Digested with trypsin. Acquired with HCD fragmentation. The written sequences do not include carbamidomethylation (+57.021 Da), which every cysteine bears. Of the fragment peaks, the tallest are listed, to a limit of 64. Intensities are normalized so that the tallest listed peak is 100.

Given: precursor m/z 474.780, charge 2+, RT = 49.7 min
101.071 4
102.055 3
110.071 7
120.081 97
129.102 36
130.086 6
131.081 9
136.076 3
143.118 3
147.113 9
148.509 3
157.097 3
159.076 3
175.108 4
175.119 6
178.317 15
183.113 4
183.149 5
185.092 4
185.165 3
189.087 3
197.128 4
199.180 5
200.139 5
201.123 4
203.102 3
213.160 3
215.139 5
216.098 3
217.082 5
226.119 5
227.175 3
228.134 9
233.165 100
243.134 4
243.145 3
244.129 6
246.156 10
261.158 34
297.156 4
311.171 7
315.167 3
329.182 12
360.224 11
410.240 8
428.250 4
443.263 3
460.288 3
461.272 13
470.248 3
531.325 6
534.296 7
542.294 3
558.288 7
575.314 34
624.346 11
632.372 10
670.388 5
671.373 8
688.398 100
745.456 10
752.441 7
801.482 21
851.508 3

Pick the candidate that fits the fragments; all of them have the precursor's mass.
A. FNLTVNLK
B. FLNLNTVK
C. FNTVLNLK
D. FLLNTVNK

D (FLLNTVNK). Matched b and y ions per candidate: 3 for A, 5 for B, 3 for C and 7 for D.

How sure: secure
Assigned peaks: [(233.165, "a2"), (688.398, "b6"), (120.081, "imm. F"), (129.102, "y1-H2O"), (261.158, "b2"), (575.314, "y5"), (801.482, "y7"), (461.272, "y4"), (329.182, "internal-LNT"), (360.224, "y3"), (228.134, "internal-LN"), (147.113, "y1"), (671.373, "b6-NH3"), (311.171, "internal-LNT-H2O"), (558.288, "y5-NH3"), (130.086, "y1-NH3"), (244.129, "y2-NH3"), (199.180, "internal-LL-CO"), (670.388, "b6-H2O"), (200.139, "internal-LN-CO"), (297.156, "internal-NTV-H2O"), (183.113, "internal-TV-H2O"), (428.250, "internal-LNTV"), (201.123, "internal-TV"), (227.175, "internal-LL"), (315.167, "internal-NTV"), (216.098, "internal-NT"), (243.145, "y2-H2O"), (443.263, "y4-H2O")]